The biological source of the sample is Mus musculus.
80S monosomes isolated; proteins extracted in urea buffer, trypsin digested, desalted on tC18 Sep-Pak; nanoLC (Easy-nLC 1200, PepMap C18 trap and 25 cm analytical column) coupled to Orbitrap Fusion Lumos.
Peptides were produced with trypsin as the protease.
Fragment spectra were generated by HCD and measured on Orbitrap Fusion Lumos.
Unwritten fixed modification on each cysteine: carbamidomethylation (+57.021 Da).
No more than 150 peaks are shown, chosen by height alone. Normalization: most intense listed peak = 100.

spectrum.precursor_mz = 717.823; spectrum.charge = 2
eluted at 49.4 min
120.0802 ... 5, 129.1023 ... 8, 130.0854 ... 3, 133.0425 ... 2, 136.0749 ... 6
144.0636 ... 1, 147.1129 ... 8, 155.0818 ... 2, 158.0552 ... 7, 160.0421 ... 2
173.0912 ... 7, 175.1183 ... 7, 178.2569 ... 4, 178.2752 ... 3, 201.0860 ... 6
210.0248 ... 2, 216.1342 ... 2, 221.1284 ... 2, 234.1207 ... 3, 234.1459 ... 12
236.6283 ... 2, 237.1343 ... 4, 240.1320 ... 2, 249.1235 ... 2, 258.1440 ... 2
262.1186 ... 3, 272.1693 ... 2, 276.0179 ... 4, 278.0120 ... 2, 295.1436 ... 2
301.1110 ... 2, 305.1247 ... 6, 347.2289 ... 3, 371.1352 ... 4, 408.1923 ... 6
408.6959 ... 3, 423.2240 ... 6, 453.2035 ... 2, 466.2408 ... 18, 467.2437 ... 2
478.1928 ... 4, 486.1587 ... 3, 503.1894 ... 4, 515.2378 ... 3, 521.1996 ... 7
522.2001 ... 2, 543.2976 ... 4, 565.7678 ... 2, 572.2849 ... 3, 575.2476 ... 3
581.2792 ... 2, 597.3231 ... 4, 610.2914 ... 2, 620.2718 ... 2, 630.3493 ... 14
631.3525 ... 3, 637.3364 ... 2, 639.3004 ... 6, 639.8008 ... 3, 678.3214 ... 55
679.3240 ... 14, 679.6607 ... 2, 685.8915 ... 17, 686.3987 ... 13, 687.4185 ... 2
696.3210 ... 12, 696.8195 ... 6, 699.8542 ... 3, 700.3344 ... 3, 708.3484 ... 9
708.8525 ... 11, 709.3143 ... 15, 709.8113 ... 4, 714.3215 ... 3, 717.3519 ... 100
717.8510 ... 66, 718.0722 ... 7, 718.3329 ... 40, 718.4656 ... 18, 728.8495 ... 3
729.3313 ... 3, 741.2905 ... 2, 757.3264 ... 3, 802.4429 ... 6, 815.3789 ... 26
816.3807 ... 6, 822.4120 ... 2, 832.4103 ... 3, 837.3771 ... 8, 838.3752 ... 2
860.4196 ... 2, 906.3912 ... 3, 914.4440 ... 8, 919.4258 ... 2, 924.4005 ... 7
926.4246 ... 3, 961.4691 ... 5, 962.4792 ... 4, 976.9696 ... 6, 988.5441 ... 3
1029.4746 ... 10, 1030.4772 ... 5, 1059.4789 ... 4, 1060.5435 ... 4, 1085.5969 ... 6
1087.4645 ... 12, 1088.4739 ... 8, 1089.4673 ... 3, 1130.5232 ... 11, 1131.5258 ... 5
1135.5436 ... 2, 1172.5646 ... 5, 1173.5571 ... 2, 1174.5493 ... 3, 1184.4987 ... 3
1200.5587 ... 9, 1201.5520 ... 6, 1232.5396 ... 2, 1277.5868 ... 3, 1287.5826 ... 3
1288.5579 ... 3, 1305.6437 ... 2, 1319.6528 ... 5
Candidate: (carb)-NFTDVHPDYGAR
Conf.: strong, 90%
Mods: carbamylation on the N-terminus
Elemental formula: C62H87N19O21
Theoretical neutral mass: 1433.6324 Da
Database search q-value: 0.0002
Protein: Catalase (Cat, P24270)
Protein positions: 481-492
Labelled peaks: 120.08: imm F | 136.07: imm Y | 158.06: b1 | 175.12: y1 | 305.12: b2 | 408.19: y7^2 | 408.70: y7^2 isotope | 466.24: y4 | 467.24: y4 isotope | 503.19: b4-18 | 515.24: y9^2 | 521.20: b4 | 522.20: b4 isotope | 565.77: y10^2 | 620.27: b5 | 639.30: y11^2 | 639.80: y11^2 isotope | 678.32: y6 | 679.32: y6 isotope | 709.31: parent-17^2 | 709.81: parent-17^2 isotope | 729.33: a6 | 757.33: b6 | 815.38: y7 | 816.38: y7 isotope | 914.44: y8 | 1029.47: y9 | 1030.48: y9 isotope | 1130.52: y10 | 1131.53: y10 isotope | 1277.59: y11